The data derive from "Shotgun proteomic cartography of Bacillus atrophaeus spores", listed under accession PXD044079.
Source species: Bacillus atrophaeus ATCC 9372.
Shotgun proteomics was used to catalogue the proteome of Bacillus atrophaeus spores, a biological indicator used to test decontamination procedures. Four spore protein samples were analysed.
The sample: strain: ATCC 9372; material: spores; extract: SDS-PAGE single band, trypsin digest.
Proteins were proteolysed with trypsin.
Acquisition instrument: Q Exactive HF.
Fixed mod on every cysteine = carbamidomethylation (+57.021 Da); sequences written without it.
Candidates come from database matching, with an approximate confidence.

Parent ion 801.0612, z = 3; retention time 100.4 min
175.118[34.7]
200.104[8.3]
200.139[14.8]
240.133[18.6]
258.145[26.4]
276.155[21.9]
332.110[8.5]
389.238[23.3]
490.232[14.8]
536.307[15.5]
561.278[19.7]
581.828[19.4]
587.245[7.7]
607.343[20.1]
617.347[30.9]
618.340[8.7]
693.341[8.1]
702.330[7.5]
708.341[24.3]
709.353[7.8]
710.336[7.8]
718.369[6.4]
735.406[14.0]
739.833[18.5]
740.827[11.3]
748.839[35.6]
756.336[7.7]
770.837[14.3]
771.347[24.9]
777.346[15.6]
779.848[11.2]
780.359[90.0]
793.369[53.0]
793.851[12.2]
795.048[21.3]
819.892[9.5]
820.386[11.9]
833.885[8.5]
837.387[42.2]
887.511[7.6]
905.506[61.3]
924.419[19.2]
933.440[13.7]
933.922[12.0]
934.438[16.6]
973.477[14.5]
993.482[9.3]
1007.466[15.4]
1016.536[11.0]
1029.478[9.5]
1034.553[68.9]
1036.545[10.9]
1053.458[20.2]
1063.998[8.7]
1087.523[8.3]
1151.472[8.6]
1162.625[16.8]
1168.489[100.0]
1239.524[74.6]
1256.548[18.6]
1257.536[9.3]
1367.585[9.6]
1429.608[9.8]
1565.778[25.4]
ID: RFGEAFESEDAKEGIQAFLEK
Confidence: almost certain
Mods: none
Elemental formula: C107H161N27O36
Monoisotopic mass: 2400.1598 Da
Intensity explained: 58%
Bonds covered: 15 of 20
Residues whose order the peaks leave open: R1-A5, E20-K21
Marked peaks: 276.16 [y2], 389.24 [y3], 536.31 [y4], 607.34 [y5], 735.41 [y6], 905.51 [y8], 1034.55 [y9], 581.83 [y10^2], 617.35 [y11^2], 561.28 [b5], 708.34 [b6], 837.39 [b7], 924.42 [b8], 1053.46 [b9], 1168.49 [b10], 1239.52 [b11], 748.84 [b13^2], 777.35 [b14^2], 833.89 [b15^2], 933.44 [b17^2], 258.15 [y2-H2O], 718.37 [y6-NH3], 1016.54 [y9-H2O], 1151.47 [b10-NH3], 739.83 [b13-H2O^2], 795.05 [prec-H2O^3], 200.10 [QA internal], 200.14 [AK internal], 332.11 [SED internal]